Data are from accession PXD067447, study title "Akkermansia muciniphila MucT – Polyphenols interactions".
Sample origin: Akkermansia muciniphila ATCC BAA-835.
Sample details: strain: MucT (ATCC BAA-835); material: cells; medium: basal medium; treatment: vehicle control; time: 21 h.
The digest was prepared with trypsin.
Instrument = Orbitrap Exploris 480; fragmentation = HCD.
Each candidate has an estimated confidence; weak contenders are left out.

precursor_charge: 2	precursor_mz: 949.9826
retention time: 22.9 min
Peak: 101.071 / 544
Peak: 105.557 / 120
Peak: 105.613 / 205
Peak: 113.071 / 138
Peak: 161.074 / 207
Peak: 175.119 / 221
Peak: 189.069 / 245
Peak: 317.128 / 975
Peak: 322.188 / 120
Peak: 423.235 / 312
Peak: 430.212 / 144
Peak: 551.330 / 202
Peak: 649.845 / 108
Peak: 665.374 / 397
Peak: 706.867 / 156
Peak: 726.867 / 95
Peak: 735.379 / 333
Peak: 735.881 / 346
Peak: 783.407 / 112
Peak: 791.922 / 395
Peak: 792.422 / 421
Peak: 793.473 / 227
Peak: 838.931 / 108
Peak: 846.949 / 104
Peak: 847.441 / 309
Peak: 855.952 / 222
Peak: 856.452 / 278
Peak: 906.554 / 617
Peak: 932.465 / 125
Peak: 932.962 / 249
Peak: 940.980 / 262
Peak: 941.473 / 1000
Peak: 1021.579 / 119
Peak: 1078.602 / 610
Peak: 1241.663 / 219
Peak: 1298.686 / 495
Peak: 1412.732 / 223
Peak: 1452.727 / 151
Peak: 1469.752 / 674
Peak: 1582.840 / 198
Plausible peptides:
1. GMQLGNGYGDLKNKTFR: very high, 99%
Mods: none; Molecular formula: C82H131N25O25S; Calculated monoisotopic mass: 1897.9469 Da; Precursor mass error: +2.0 ppm; Matched intensity: 92%; Cleavages seen: 15 of 16; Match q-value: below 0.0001; Source protein: Alanine--glyoxylate transaminase (Amuc_0703, B2UQ05); Protein's organism: Akkermansia muciniphila; Neutral mass: 1897.951 Da
Identified fragments: 101.071 (immonium Q); 161.074 (a2); 175.119 (y1); 189.069 (b2); 317.128 (b3); 322.188 (y2); 423.235 (y3); 430.212 (b4); 551.330 (y4); 649.845 (y11^2); 665.374 (y5); 706.867 (y12^2); 726.867 (y13-17^2); 735.379 (y13^2); 735.881 (y13^2 13C); 783.407 (y14-17^2); 791.922 (y14^2); 792.422 (y14^2 13C); 793.473 (y6); 846.949 (y15-18^2); 847.441 (y15-17^2); 855.952 (y15^2); 856.452 (y15^2 13C); 906.554 (y7); 940.980 (precursor-18^2); 941.473 (precursor-17^2); 1021.579 (y8); 1078.602 (y9); 1241.663 (y10); 1298.686 (y11); 1412.732 (y12); 1452.727 (y13-17); 1469.752 (y13); 1582.840 (y14)